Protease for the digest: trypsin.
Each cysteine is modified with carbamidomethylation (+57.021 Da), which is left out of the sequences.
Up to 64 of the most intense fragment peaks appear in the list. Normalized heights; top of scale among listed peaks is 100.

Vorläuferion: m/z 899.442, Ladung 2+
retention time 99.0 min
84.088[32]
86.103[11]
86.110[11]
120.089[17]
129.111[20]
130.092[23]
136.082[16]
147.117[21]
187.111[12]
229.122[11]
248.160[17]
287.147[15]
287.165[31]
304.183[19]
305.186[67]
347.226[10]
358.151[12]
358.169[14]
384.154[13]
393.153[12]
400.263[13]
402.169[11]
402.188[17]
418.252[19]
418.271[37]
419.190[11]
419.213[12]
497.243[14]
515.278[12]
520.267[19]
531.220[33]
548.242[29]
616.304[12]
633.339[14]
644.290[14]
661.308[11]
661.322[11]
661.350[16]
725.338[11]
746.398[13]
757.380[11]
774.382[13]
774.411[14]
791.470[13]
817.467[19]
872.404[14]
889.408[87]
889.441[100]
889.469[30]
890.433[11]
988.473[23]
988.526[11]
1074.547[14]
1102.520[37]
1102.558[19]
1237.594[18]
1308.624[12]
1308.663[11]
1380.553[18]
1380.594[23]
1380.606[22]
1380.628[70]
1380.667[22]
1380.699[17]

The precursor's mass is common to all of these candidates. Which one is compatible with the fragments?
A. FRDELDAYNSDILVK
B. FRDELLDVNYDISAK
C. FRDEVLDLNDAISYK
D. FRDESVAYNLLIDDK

The answer is FRDELLDVNYDISAK, option B. b and y ions that find a matching peak: 5 for A, 12 for B, 6 for C and 5 for D.

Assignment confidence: confident
Peak identities: {"y1-NH3": 130.092, "y1": 147.117, "int. LD": 229.122, "b2-NH3": 287.147, "y3-H2O": 287.165, "b2": 304.183, "y3": 305.186, "int. DEL": 358.169, "y4-H2O": 400.263, "b3-NH3": 402.169, "y4": 418.271, "b3": 419.213, "y5-H2O": 515.278, "b4-NH3": 531.220, "b4": 548.242, "b10²⁺": 633.339, "b5-NH3": 644.290, "b5": 661.322, "b6-NH3": 757.380, "b6": 774.411, "b7-NH3": 872.404, "b7": 889.441, "p-H2O²⁺": 890.433, "b8": 988.526, "b9": 1102.558, "b11": 1380.628}